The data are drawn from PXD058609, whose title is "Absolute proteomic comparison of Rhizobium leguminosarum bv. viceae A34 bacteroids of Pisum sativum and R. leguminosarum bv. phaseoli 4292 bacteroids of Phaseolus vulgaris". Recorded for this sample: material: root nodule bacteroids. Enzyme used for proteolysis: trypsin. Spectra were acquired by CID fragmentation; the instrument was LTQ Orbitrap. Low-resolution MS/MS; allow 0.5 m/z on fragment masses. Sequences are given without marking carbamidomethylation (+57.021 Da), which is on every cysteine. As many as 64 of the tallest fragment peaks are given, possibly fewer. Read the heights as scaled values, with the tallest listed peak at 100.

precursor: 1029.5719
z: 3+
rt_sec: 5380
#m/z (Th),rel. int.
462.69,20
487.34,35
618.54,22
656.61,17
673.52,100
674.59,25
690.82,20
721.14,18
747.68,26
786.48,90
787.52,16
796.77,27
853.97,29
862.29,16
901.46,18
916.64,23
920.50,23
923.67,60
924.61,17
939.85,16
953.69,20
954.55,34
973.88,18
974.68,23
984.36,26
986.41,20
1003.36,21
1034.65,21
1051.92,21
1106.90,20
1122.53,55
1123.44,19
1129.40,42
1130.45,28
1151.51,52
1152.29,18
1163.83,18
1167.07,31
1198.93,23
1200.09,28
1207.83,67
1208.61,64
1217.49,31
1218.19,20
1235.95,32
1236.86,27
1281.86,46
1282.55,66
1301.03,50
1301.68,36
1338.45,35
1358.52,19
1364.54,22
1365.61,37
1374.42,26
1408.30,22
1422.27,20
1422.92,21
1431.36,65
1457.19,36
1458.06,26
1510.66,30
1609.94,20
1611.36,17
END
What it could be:
#1 ILNALETSNNGNRLVLEIAQHLGENVVR 0.90
Molecular formula: C132H224N42O43
Mass error: +9.9 ppm
Cleavages seen: 14 of 27
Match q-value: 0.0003
Protein's organism: Rhizobium leguminosarum
Precursor neutral mass: 3085.694 Da
Residues whose order the peaks leave open: N3-A4, S8-L14, A19-H21, G23-E24, N25-V27
What each peak is:
487.34: y4
618.54: y11²⁺
673.52: y6
674.59: y6 13C
786.48: y7
787.52: y7 13C
862.29: b16²⁺
923.67: y8 or y16²⁺
954.55: y26³⁺
1034.65: y9-NH3
1122.53: y10
1151.51: b21²⁺
1167.07: y21²⁺
1198.93: b22-H2O²⁺
1207.83: b22²⁺
1217.49: y22²⁺
1235.95: y11 or b23²⁺
1281.86: y23²⁺
1301.03: b24²⁺
1338.45: y24²⁺
1457.19: b27²⁺
1510.66: b14
1609.94: b15